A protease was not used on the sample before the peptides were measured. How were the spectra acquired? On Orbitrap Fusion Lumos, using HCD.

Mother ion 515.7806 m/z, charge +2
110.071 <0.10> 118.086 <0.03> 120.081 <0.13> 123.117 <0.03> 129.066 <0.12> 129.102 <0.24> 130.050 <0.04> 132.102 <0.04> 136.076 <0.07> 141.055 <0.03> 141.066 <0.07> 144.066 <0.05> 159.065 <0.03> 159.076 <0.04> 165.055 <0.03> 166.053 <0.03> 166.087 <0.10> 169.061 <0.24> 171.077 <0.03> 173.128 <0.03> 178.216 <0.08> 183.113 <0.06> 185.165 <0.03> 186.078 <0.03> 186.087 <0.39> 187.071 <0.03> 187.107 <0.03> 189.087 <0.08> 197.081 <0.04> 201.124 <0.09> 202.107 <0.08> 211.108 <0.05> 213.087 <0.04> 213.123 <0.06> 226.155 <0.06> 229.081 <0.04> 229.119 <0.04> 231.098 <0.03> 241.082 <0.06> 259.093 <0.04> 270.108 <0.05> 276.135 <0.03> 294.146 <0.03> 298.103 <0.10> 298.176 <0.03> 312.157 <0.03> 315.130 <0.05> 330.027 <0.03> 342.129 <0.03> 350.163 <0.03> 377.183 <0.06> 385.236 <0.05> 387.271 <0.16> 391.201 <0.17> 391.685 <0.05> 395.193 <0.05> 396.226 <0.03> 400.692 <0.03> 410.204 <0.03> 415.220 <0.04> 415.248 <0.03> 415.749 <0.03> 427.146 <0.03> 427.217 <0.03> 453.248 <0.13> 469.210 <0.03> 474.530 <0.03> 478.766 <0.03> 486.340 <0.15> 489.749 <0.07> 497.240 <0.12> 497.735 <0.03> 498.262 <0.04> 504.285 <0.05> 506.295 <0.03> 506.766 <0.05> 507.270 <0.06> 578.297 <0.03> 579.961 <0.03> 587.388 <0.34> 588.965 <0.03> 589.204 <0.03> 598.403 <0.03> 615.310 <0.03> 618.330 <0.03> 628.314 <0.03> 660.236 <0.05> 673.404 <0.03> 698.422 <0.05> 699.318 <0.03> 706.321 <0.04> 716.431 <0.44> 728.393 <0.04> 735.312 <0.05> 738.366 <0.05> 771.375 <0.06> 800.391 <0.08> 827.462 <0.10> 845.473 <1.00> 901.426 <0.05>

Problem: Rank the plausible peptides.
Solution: GQEETVRIV (0.99)

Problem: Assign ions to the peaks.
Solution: 845.473 [y(7)+] | 716.431 [y(6)+] | 186.087 [b(2)+] | 587.388 [y(5)+] | 169.061 [b(2)-NH3+] | 387.271 [y(3)+] | 486.340 [y(4)+] | 298.103 [b(3)-NH3+] | 827.462 [y(7)-H2O+] | 201.124 [TV internal] | 800.391 [b(7)+] | 183.113 [TV-H2O internal] | 507.270 [precursor-NH3++] | 241.082 [EE-H2O internal] | 315.130 [b(3)+] | 698.422 [y(6)-H2O+] | 213.087 [ET-H2O internal] | 259.093 [EE internal] | 231.098 [ET internal] | 173.128 [TV-CO internal] | 427.146 [b(4)-NH3+] | 118.086 [y(1)+]

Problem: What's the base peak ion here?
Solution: m/z 845.473 is due to y(7)+, that is, the last 7 residues (EETVRIV), charge 1+.

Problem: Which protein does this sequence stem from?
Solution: Thyroid receptor-interacting protein 6 (TRIP6, Q15654), residues 411 to 419; the same sequence is also encoded elsewhere (other genes: 1).

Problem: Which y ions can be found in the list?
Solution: y1, y3, y4, y5, y6 and y7.

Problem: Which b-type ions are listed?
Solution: b2, b3 and b7.